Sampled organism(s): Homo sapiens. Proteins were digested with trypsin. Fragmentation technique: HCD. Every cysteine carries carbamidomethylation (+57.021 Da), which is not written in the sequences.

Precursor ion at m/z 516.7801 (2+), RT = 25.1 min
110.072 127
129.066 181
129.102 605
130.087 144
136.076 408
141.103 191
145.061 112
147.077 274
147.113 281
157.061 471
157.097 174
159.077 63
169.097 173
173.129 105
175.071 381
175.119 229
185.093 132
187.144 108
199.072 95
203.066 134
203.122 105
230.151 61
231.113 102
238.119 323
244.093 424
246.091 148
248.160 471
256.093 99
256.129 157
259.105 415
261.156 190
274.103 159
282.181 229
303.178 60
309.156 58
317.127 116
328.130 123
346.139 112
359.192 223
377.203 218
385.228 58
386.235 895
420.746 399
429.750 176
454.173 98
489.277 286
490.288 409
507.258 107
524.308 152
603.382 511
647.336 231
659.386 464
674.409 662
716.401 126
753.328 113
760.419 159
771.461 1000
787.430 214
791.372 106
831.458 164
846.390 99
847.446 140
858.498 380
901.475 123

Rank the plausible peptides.
SSSPALIETK
How sure: probable, 90%

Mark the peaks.
y1-H2O = 129.102, y1-NH3 = 130.087, internal PA-CO = 141.103, a2 = 147.077, y1 = 147.113, b2-H2O = 157.061, internal SP-CO = 157.097, internal PA = 169.097, b2 = 175.071, internal SP = 185.093, y2-H2O = 230.151, internal SPA-H2O = 238.119, b3-H2O = 244.093, y2 = 248.160, internal SPA = 256.129, internal PAL = 282.181, y3-H2O = 359.192, y3 = 377.203, y7²⁺ = 386.235, y8-H2O²⁺ = 420.746, y8²⁺ = 429.750, y4 = 490.288, internal PALIE = 524.308, y6 = 674.409, y7 = 771.461, y8 = 858.498

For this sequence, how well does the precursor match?
Theoretical m/z 516.7822; mass error -4.1 ppm.